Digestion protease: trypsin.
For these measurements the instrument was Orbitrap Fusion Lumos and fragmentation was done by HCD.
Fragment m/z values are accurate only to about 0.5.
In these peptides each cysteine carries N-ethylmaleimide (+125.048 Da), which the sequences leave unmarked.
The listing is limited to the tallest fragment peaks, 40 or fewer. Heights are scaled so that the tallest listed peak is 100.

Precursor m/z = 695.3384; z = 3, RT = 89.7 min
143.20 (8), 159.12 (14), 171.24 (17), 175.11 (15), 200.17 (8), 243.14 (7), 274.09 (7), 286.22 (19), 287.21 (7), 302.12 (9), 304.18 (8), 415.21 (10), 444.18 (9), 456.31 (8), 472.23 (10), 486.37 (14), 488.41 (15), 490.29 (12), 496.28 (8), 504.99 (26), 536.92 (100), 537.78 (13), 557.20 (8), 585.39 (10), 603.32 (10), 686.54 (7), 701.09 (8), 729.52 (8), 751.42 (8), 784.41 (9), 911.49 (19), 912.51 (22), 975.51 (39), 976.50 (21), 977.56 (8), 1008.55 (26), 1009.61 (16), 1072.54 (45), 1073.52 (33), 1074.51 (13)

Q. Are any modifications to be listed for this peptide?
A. Yes, the peptide carries oxidation on M13.

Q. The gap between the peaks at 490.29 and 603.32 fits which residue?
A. That is a gap of 113.03, so it matches leucine or isoleucine (L/I) (residue mass 113.08).

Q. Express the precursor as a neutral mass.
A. In daltons, 2082.993, from (m/z − 1.00728) × 3.

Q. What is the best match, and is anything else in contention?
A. VADWLAQNNPPQM[Oxidation]LWER (99%)

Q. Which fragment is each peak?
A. a2 143.20, imm W 159.12, b2 171.24, y1 175.11, b3 or y2-H2O 286.22, y4++ 302.12, y2 304.18, b4 472.23, y7++ 488.41, y3 490.29, y8++ 536.92, y4 603.32, b7 784.41, y7 975.51, y7 13C 976.50, y8 1072.54, y8 13C 1073.52

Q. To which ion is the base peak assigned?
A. Peak at m/z 536.92, assigned y8++: the last 8 residues (PPQMLWER), charge 2+.

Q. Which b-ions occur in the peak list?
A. b2, b4 and b7.

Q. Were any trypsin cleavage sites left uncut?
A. None present.